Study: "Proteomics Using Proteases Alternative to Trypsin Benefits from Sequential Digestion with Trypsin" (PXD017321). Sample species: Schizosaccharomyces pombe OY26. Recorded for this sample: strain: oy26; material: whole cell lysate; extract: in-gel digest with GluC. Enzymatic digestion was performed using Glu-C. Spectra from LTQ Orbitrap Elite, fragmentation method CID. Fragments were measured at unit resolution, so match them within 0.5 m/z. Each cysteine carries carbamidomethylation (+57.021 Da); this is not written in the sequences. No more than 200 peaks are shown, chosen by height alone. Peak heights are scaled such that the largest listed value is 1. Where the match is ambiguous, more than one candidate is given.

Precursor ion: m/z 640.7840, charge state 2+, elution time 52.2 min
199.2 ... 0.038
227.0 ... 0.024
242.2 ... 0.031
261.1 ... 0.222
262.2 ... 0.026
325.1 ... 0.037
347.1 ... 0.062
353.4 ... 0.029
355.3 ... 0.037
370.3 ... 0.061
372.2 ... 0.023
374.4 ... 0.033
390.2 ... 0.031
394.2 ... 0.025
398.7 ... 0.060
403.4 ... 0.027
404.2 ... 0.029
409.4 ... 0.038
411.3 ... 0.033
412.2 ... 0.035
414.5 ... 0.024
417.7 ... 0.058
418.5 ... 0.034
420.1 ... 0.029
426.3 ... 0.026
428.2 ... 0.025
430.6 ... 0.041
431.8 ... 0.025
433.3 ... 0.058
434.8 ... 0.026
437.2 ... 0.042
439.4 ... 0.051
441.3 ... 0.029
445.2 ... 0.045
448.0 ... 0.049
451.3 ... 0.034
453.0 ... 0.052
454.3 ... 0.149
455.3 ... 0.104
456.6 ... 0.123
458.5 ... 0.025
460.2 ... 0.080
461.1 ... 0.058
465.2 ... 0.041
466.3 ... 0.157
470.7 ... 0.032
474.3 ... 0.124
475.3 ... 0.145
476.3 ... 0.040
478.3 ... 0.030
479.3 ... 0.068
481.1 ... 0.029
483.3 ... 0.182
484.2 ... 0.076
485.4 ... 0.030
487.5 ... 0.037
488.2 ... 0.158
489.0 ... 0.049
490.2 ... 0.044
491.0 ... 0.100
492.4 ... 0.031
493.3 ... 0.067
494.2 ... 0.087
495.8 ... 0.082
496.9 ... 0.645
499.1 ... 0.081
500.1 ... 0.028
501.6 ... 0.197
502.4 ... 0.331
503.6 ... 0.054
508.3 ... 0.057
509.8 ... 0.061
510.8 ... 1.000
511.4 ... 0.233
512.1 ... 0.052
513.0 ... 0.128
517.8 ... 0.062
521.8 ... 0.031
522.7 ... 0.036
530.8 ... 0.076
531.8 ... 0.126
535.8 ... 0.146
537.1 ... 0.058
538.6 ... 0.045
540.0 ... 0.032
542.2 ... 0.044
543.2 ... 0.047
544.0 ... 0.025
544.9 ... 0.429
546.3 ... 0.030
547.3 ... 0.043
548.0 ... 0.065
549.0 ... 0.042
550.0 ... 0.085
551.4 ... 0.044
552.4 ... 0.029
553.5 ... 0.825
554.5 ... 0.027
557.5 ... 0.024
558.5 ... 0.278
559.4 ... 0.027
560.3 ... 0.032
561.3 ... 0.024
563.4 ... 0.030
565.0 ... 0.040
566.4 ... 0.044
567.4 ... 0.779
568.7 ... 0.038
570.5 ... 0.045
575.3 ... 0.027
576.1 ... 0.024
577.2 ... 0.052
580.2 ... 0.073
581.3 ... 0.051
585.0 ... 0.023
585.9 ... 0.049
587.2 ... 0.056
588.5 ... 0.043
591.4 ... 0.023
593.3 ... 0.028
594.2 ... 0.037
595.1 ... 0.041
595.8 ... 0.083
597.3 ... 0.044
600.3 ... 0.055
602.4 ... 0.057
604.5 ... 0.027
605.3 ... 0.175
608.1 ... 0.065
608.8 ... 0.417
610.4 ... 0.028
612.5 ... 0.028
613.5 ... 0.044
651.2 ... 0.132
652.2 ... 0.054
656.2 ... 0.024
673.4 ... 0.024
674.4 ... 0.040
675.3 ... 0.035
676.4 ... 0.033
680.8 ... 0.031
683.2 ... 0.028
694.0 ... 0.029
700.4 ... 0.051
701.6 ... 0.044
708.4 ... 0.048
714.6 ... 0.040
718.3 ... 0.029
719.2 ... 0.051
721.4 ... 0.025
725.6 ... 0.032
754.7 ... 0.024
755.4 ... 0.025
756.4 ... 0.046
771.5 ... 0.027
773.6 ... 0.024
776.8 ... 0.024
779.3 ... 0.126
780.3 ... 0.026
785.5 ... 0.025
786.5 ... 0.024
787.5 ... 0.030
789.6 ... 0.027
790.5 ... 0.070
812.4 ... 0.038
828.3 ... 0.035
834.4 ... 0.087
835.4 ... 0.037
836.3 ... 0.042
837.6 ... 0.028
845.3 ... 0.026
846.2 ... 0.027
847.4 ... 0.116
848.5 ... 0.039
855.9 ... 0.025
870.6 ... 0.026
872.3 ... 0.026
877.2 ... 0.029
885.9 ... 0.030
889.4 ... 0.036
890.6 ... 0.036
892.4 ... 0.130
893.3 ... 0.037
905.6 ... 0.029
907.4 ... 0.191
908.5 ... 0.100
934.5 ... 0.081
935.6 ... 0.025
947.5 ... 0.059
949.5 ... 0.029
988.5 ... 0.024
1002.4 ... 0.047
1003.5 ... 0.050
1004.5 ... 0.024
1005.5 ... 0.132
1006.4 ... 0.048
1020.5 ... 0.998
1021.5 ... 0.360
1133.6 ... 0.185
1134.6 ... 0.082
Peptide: ADCSGCKQLIE, probability 99%
Elemental formula: C50H85N15O20S2; Calculated monoisotopic mass: 1279.5537 Da; Precursor error: -0.2 ppm; From protein: Chromatin-associated protein swi6 (swi6, P40381); Position in protein: 119-129; Protein's organism: Schizosaccharomyces pombe; Neutral mass: 1279.553 Da
Marked peaks:
261.1  y2
502.4  y4
790.5  y6
847.4  y7
934.5  y8
605.3  y10²⁺
651.2  b6
779.3  b7
907.4  b8
454.3  b8²⁺
1020.5  b9
510.8  b9²⁺
1133.6  b10
567.4  b10²⁺
889.4  b8-H2O
652.2  b6+i
780.3  b7+i
848.5  y7+i
908.5  b8+i
935.6  y8+i
1021.5  b9+i
1134.6  b10+i